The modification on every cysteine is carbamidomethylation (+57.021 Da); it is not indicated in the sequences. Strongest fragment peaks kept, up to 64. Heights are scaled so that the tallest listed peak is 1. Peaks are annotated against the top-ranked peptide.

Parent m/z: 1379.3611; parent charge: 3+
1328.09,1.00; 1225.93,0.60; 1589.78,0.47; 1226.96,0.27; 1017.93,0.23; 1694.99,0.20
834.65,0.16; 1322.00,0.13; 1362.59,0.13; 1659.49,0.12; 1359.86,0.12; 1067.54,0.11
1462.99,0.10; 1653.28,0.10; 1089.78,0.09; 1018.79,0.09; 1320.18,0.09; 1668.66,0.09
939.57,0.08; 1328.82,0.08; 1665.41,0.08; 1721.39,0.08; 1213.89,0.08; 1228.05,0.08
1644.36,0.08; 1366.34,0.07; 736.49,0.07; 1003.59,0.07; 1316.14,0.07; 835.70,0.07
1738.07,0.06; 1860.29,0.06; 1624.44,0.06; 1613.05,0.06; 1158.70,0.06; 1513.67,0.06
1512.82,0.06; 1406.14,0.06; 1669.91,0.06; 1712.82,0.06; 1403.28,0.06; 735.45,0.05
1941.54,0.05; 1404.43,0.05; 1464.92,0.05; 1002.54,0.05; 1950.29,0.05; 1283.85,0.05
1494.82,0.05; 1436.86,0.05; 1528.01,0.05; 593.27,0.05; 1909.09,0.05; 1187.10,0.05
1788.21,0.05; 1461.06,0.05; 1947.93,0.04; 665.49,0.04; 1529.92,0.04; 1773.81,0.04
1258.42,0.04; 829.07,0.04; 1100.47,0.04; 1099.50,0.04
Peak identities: y5 at 593.27, y7 +AA at 735.45, y10 +PAV at 1002.54, y11 +S at 1089.78, y19 2+ at 939.57, y20 2+ +R at 1017.93, y21 2+ +V at 1067.54, y24 2+ +PGY at 1225.93, y26 2+ +SW at 1362.59, y29 2+ +GGS at 1462.99, b8 at 1099.50, b22 2+ at 1283.85, b25 2+ +PAA at 1403.28, b14-H2O at 1668.66, y8 or y17 2+ at 834.65
Rank 1: [Carbamyl]-LPEEWSQWLGGSSWPGYVRPLPPAAIESPAVAAPAYSR
Conf.: 0.35
Precursor neutral mass: 4135.061 Da

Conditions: The study covers Homo sapiens and Mus musculus. Experimental condition: method: CID, ion trap MS/MS peak list (MaxQuant). Enzymatic digestion was performed using trypsin. Fragment m/z values are accurate only to about 0.5.